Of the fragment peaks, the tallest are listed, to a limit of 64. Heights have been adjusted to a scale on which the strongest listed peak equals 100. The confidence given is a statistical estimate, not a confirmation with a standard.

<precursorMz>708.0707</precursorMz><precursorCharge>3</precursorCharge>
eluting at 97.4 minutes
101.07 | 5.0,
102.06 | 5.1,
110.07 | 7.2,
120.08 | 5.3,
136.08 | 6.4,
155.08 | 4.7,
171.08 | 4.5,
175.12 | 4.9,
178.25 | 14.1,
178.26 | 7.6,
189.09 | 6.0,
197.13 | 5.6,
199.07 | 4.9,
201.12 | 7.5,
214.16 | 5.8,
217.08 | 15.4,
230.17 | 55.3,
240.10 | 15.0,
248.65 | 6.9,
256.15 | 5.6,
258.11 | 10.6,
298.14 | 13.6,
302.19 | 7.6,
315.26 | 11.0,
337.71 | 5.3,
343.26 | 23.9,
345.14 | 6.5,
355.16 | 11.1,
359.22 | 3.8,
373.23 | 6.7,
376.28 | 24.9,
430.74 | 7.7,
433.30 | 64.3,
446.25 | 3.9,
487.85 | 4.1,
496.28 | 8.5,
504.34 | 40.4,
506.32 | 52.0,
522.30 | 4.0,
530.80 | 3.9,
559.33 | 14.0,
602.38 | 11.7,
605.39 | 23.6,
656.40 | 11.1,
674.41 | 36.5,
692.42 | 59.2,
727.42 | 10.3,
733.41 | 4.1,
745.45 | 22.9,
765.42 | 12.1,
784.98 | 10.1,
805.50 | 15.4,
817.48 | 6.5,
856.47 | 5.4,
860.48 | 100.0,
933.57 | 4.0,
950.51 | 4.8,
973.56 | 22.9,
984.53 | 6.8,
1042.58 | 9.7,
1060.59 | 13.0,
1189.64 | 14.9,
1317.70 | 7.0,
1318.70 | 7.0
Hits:
- [TMT6plex]-IYPAADLSEQISTAGK[TMT6plex] 99%
PTMs: a TMT 6/10/11-plex tag on the N-terminus and a TMT 6/10/11-plex tag on K16
Elemental formula: C89[13C]8H158N20[15N]2O30
Error: +8.4 ppm
Share of listed intensity explained: 77%
Cleavages seen: 14 of 15
Stretches of unproven order: P3-A4
Marked peaks: [(101.07, "immonium Q"), (102.06, "immonium E"), (136.08, "immonium Y"), (171.08, "int(ST-H2O)"), (189.09, "int(ST)"), (199.07, "int(SE-H2O)"), (201.12, "int(LS)"), (217.08, "int(SE)"), (230.17, "intact tag"), (240.10, "int(EQ-H2O)"), (258.11, "int(EQ)"), (315.26, "a1"), (337.71, "y5-H2O²⁺"), (343.26, "b1"), (345.14, "int(SEQ)"), (355.16, "int(PAAD)"), (376.28, "y1"), (433.30, "y2"), (504.34, "y3"), (506.32, "b2"), (605.39, "y4"), (656.40, "b4-H2O"), (674.41, "b4"), (692.42, "y5"), (745.45, "b5"), (805.50, "y6"), (860.48, "b6"), (933.57, "y7"), (973.56, "b7"), (1042.58, "b8-H2O"), (1060.59, "b8"), (1189.64, "b9"), (1317.70, "b10"), (1318.70, "b10 13C")]

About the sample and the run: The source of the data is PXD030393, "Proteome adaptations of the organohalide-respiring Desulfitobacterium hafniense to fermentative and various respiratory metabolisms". Sample source (organism): Desulfitobacterium hafniense DCB-2. Sample details: strain: DCB-2; material: cells; extract: OFF-Gel peptide fraction; fraction: 02. enzyme=trypsin. Instrument: Orbitrap Fusion Lumos, HCD.